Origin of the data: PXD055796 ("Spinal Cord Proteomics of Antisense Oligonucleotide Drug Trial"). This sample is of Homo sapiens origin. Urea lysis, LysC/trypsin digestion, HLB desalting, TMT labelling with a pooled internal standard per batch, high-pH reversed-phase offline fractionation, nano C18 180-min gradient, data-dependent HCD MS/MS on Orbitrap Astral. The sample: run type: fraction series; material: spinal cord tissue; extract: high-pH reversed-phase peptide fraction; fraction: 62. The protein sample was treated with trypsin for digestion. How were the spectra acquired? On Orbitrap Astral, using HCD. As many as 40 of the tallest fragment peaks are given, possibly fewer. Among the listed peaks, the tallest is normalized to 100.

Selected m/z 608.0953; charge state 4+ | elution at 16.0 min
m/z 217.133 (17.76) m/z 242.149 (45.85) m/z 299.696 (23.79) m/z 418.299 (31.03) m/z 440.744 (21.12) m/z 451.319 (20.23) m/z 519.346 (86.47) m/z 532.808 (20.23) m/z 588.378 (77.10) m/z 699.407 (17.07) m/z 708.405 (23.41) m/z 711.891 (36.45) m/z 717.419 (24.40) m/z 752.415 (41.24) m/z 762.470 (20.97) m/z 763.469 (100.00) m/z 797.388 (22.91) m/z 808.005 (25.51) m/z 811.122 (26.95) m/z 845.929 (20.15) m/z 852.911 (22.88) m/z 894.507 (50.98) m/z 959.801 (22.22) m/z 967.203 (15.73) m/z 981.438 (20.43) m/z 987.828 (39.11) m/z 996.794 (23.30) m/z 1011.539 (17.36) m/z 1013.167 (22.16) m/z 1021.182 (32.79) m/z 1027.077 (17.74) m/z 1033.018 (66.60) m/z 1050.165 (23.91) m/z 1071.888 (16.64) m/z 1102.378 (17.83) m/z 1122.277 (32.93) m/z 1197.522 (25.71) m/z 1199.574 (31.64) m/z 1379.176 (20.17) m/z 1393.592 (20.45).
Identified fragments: y1 +K(+304.21) at 451.319; y2 +H at 588.378; y3 +E at 717.419; y4^2 +Y at 440.744; y10^2 at 711.891; b1 +(+304.21)-L at 418.299; b2 +T at 519.346; b4 +PF at 763.469; b5 +M at 894.507; y3-H2O at 699.407; int(LGA) at 242.149
Putative peptide: (+304.21)-LTPFMLGALVAMYEHK(+304.21) 0.99
Theoretical neutral mass: 2428.3508 Da
Bond coverage: 9 of 15
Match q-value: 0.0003
Protein: Glucose-6-phosphate isomerase (GPI, P06744)
Neutral mass: 2428.352 Da